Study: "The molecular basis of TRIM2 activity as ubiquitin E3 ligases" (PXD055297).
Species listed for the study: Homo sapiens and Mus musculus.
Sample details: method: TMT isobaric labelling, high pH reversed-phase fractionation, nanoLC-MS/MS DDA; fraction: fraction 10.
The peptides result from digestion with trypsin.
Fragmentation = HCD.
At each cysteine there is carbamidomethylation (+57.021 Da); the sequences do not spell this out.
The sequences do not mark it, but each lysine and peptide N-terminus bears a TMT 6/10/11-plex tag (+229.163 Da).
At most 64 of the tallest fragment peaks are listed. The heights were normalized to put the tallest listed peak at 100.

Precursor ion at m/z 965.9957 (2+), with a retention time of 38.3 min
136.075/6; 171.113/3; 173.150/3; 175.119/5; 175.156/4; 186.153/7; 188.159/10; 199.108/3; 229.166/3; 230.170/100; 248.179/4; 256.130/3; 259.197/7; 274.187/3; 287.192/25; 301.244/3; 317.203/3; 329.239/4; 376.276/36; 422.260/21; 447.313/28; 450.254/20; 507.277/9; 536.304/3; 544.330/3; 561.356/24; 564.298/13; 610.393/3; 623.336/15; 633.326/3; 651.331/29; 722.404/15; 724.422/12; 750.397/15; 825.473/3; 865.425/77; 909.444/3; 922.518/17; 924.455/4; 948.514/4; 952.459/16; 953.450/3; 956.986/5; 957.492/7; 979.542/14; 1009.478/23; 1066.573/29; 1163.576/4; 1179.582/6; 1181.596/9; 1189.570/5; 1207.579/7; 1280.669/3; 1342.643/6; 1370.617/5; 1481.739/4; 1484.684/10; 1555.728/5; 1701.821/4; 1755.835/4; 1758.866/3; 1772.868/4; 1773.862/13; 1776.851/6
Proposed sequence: GYGGSVDSGPTYNAK
ID confidence: almost certain, 99%
PTMs: only the fixed ones
Chemical formula: C79[13C]8H133N19[15N]2O28
Precursor error: -3.6 ppm
Cleavages seen: 14 of 14
Source protein: Disintegrin and metalloproteinase domain-containing protein 9 (Adam9, Q61072)
Residues: 677-691
Observed mass: 1929.977 Da
Interpreted peaks: 376.276: y1, 447.313: y2, 561.356: y3, 724.422: y4, 825.473: y5, 922.518: y6, 979.542: y7, 1066.573: y8, 1181.596: y9, 1280.669: y10, 1481.739: y13, 287.192: b1, 450.254: b2, 507.277: b3, 564.298: b4, 651.331: b5, 750.397: b6, 865.425: b7, 952.459: b8, 1009.478: b9, 1207.579: b11, 1484.684: b13, 1555.728: b14, 544.330: y3-NH3, 1189.570: b11-H2O, 259.197: a1, 422.260: a2, 536.304: a4, 623.336: a5, 722.404: a6, 1179.582: a11, 956.986: precursor-H2O(2+), 957.492: precursor-NH3(2+), 171.113: PT-CO internal, 199.108: PT internal, 256.130: GPT internal, 136.075: imm(Y), 230.170: tag ion